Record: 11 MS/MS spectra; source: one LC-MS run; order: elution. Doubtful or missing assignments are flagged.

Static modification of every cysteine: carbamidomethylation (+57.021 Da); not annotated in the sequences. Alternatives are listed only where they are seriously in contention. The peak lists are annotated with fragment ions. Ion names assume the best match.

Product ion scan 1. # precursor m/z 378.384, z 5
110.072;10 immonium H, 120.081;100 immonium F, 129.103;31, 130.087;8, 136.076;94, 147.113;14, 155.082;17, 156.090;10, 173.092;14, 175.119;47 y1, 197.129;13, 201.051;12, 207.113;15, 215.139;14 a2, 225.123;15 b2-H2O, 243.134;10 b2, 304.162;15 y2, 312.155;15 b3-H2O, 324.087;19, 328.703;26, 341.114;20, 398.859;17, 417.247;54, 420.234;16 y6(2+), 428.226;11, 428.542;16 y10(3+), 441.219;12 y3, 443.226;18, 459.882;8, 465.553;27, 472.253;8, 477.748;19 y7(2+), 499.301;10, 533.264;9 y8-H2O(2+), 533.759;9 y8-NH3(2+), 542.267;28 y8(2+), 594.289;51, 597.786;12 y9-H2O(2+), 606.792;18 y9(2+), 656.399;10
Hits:
1. ELSFQAEEDRKNHER, near certain
Modifications: none
Elemental formula: C78H122N26O29
Stretches of unproven order: E1-L2, S3-Q5, R10-N12

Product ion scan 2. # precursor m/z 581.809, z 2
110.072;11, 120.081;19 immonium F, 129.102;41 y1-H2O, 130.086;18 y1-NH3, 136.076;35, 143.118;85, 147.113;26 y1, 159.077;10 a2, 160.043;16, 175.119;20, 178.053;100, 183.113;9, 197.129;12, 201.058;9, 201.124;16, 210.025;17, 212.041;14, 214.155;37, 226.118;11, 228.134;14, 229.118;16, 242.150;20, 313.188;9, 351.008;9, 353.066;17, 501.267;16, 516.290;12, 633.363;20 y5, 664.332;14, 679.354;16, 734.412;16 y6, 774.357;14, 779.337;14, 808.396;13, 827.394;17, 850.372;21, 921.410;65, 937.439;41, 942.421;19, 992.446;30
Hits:
1. GENKTPEFIK, very likely
Modifications: none
Elemental formula: C52H83N13O17
Stretches of unproven order: G1-K4, P6-I9

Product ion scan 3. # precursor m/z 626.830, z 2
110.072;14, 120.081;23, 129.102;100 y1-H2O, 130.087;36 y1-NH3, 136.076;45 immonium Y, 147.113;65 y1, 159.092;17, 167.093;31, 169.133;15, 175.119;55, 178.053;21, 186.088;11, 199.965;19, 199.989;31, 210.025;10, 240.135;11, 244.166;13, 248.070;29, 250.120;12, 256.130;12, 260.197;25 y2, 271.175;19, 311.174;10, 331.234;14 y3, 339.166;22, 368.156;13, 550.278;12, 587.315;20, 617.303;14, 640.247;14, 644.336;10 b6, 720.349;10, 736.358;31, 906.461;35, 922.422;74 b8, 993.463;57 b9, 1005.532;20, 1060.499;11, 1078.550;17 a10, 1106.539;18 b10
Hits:
1. SRGEITYDAIK, very likely
Modifications: none
Elemental formula: C54H89N15O19
Stretches of unproven order: S1-T6, Y7-D8

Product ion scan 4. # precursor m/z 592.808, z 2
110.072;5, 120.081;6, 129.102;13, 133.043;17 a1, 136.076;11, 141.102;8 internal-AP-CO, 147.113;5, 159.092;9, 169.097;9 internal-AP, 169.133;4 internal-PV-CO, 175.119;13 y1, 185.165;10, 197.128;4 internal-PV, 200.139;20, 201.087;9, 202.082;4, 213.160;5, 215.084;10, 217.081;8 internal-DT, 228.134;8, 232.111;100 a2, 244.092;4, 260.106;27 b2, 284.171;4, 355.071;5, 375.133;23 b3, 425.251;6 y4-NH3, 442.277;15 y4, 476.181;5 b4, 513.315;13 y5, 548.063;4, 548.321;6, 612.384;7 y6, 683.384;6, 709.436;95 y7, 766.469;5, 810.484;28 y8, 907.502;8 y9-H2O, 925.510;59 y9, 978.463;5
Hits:
1. CVDTPVAPVAR, near certain
Modifications: only the fixed ones
Elemental formula: C50H85N15O16S
Stretches of unproven order: C1-V2, P8-A10

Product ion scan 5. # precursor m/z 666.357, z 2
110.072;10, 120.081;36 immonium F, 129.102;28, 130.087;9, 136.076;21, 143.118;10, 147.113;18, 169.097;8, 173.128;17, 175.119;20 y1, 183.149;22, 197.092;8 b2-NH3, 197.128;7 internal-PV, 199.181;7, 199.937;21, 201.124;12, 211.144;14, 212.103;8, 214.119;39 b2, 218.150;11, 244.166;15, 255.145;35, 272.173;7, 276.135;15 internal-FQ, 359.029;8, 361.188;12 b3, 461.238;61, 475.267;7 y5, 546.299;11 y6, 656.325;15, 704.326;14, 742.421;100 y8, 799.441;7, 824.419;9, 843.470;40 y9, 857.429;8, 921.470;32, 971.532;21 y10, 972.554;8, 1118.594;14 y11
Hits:
1. VNFQTPVAAASAR, near certain
Modifications: none
Elemental formula: C58H94N18O18
Stretches of unproven order: V1-N2, P6-V7, A9-A12

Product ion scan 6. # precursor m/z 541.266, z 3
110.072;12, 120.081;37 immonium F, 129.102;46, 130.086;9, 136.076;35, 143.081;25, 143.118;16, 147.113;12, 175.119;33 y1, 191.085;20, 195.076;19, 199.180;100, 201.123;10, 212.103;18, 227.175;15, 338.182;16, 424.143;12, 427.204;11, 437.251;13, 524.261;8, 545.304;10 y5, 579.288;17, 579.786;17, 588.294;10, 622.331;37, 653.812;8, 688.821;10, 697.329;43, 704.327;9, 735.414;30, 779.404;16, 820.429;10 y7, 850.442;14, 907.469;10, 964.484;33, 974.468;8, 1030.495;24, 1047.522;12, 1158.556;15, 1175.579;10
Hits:
1. EKSDNEVFQEALGR, toss-up

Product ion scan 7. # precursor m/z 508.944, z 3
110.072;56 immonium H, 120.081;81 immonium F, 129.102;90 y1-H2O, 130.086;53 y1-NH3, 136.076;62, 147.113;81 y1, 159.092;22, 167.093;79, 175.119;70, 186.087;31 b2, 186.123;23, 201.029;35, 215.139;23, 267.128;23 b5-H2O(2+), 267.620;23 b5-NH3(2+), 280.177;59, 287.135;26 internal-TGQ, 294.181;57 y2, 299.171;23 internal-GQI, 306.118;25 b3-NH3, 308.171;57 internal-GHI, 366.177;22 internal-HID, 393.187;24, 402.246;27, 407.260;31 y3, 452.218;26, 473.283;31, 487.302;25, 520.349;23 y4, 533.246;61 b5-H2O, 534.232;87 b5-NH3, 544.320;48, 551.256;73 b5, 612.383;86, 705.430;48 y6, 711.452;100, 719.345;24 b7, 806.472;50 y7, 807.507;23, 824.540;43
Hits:
1. QGHIDPATGQILFK, near certain
Modifications: none
Elemental formula: C69H109N19O20
Stretches of unproven order: Q1-G2, H3-D5, P6-A7, G9-Q10

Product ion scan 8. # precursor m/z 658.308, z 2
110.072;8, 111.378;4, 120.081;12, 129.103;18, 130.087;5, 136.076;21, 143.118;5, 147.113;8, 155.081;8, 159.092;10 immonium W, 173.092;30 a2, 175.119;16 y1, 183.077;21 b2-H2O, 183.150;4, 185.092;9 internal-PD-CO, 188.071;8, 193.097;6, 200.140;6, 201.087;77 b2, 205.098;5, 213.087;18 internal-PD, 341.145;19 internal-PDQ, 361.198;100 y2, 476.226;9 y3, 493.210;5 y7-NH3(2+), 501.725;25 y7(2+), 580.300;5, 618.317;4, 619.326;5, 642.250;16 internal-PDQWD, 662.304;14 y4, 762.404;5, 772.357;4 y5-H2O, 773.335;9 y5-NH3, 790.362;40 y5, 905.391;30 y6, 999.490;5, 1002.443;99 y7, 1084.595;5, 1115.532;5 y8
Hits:
1. EALPDQWDWR, near certain
Modifications: none
Elemental formula: C60H82N16O18
Stretches of unproven order: E1-A2

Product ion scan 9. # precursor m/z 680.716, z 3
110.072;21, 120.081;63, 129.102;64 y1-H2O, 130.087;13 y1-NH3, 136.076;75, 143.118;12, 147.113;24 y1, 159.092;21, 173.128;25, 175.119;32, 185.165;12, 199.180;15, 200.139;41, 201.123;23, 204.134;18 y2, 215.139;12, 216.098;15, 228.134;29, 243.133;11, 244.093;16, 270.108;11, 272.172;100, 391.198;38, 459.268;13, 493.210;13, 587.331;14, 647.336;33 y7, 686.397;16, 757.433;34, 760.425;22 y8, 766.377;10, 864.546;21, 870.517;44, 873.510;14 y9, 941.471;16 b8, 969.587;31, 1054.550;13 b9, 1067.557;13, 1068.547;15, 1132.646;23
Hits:
1. IKDNQDINILLLGETGVGK, very likely
Modifications: none
Elemental formula: C89H154N24O30
Stretches of unproven order: I1-N8, G13-V17

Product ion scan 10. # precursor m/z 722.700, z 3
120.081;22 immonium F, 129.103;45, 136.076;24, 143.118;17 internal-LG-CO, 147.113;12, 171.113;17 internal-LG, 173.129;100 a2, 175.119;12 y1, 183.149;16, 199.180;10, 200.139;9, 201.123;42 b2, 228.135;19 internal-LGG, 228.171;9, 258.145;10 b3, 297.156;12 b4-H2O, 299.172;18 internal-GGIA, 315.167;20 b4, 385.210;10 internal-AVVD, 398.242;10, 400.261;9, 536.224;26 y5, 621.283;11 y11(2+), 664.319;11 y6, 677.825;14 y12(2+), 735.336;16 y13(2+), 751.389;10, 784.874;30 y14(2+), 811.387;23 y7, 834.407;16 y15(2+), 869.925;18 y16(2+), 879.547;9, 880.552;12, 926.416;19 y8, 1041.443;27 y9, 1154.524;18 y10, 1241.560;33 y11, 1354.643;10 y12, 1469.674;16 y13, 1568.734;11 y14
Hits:
1. SLGGIAVVDLSLDDFKGSCGR, near certain
Modifications: only the fixed ones
Elemental formula: C92H152N26O32S
Stretches of unproven order: S1-L2, G17-G20

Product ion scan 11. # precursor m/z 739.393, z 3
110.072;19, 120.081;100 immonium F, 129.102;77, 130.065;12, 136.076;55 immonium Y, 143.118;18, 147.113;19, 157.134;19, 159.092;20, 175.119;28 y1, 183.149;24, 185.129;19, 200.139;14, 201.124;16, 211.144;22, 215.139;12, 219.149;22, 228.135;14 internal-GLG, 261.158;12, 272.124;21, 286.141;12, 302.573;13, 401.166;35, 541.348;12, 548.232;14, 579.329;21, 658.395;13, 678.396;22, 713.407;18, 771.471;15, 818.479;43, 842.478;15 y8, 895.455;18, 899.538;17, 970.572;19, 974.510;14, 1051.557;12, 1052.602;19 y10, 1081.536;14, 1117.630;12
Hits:
1. KIFGPEDYDVPLETLGLGPR, toss-up

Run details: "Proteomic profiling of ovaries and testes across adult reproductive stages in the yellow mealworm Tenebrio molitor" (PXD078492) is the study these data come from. This sample is of Tenebrio molitor origin. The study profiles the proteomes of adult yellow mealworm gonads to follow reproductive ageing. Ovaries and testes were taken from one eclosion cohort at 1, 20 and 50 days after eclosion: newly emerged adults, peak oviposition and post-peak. Sample details: material: ovary; time: 1 days post-eclosion. The peptides come from proteins digested with trypsin. The measurements used Q Exactive HF as the mass spectrometer and HCD for fragmentation.